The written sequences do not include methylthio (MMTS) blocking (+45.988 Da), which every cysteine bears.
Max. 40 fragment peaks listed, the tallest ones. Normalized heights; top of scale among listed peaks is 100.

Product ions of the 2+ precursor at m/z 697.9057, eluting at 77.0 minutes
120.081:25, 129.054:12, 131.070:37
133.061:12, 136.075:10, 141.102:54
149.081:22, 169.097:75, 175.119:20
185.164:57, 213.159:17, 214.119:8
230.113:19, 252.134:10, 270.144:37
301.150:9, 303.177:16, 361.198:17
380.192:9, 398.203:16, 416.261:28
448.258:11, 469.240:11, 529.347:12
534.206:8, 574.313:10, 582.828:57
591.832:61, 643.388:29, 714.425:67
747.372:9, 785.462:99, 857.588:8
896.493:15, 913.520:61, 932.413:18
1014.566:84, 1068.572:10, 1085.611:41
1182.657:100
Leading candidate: VIPATQAANILGAR
Reliability: 0.99
Mods: none
Theoretical neutral mass: 1393.8041 Da
Bond coverage: 11 of 13
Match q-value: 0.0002
Specificity: one end was not made by the enzyme
Order taken from the database: V1-I2, G12-A13
Assignments: {"y12": 1182.657, "y8": 785.462, "y10": 1014.566, "internal-PA": 169.097, "y7": 714.425, "y9": 913.520, "y12²⁺": 591.832, "a2": 185.164, "y12-H2O²⁺": 582.828, "internal-PA-CO": 141.102, "y11": 1085.611, "internal-PAT": 270.144, "y6": 643.388, "y4": 416.261, "y1": 175.119, "internal-TQ": 230.113, "b2": 213.159, "internal-PATQ": 398.203, "y3": 303.177, "y9-NH3": 896.493, "y5": 529.347, "internal-PATQA": 469.240, "y11-NH3": 1068.572, "internal-PAT-H2O": 252.134, "internal-ATQ": 301.150}

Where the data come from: Sample source (organism): Marchantia polymorpha. Protease used: trypsin. Acquisition details: instrument Orbitrap Exploris 480, fragmentation HCD.